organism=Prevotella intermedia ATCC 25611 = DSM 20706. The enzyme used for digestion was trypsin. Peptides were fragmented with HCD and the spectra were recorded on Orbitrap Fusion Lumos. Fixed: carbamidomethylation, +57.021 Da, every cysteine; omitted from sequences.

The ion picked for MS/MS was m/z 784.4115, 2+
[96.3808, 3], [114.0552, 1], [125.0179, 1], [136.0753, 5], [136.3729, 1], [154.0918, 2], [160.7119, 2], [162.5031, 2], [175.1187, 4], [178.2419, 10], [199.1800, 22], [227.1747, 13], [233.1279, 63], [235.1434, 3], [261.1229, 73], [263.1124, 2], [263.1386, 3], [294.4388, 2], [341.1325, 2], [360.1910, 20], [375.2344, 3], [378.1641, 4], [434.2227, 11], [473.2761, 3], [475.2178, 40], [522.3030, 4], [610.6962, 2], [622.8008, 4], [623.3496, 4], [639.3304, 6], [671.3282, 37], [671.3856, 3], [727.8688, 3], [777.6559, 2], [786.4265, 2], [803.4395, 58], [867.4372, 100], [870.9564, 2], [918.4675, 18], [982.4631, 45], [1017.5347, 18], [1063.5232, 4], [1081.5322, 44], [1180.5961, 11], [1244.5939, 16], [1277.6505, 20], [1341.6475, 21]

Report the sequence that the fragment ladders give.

At charge 2+, a precursor m/z of 784.4115 gives a neutral mass of 1566.808 Da.

y series, C-terminal residue first, counted from water plus a proton (19.018):
y1 175.1187: +156.1009 = R
y3 375.2344: +200.1157 = a gap that fits L/I + S, or T + V (order open)
y4 522.3030: +147.0686 = F
y5 623.3496: +101.0466 = T
y7 867.4372: +244.0876 = a gap that fits D + E, or M(+15.99) + P (order open)
y8 982.4631: +115.0259 = D
y9 1081.5322: +99.0691 = V
y10 1244.5939: +163.0617 = Y
y11 1341.6475: +97.0536 = P
Gap from the last y ion to MH+: 226.17 = a gap consistent with L/I + L/I

Partial sequence: <gap 226.17>PYVD<gap 244.0876>TF<gap 200.1157>R.

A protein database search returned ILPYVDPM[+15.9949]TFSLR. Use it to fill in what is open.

226.17: IL, 226.168 by calculation
244.0876: PM[+15.9949], 244.088 by calculation
200.1157: SL, 200.116 by calculation
Total: 1566.812 Da calculated, 1566.808 Da from the precursor.

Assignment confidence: 99%
Interpreted peaks: {"136.08": "immonium Y", "175.12": "y1", "199.18": "a2", "227.17": "b2", "233.13": "internal PY-CO", "235.14": "internal YV-CO", "261.12": "internal PY", "263.14": "internal YV", "360.19": "internal PYV", "375.23": "y3", "378.16": "internal YVD", "434.22": "y7²⁺", "473.28": "internal LPYV", "475.22": "internal PYVD", "522.30": "y4", "622.80": "y10²⁺", "623.35": "y5", "639.33": "y11-CH4SO²⁺", "671.33": "y11²⁺", "727.87": "y12²⁺", "803.44": "y7-CH4SO", "867.44": "y7", "918.47": "y8-CH4SO", "982.46": "y8", "1017.53": "y9-CH4SO", "1063.52": "y9-H2O", "1081.53": "y9", "1180.60": "y10-CH4SO", "1244.59": "y10", "1277.65": "y11-CH4SO", "1341.65": "y11"}